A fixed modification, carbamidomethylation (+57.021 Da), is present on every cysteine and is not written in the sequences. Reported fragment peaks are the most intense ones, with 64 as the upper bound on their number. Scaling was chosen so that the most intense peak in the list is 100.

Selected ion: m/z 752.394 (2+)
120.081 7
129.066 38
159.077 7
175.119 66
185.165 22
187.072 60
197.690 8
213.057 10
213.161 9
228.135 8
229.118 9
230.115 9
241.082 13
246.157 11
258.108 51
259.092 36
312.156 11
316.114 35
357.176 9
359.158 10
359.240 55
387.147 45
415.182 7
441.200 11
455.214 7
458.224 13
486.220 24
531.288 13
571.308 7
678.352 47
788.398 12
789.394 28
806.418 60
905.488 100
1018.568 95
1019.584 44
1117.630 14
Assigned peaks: Imm-F 120.081 | b2 129.066 | int(GE-CO) 159.077 | y1 175.119 | int(VL-CO) 185.165 | int(GE) 187.072 | int(VL) 213.161 | int(VQ) 228.135 | int(EV) 229.118 | a3 230.115 | int(EE-H2O) 241.082 | y2 246.157 | b3 258.108 | int(EE) 259.092 | int(GEE) 316.114 | int(GDLA) 357.176 | a4 359.158 | y3 359.240 | b4 387.147 | int(GEEV) 415.182 | a5 458.224 | b5 486.220 | y5 531.288 | y6 678.352 | y7-H2O 788.398 | y7-NH3 789.394 | y7 806.418 | y8 905.488 | y9 1018.568 | y10 1117.630
Top candidate: AGEEVLVQFGDLAR (0.99)
Matched intensity: 90%; Backbone bonds with an ion: 11 of 13; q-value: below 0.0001; Residues whose order the peaks leave open: A1-G2, G10-D11

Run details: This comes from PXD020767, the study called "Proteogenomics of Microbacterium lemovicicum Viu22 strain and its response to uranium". Source organism: Microbacterium sp. LEw-1055. The proteins underwent trypsin digestion. Acquisition instrument: Q Exactive HF.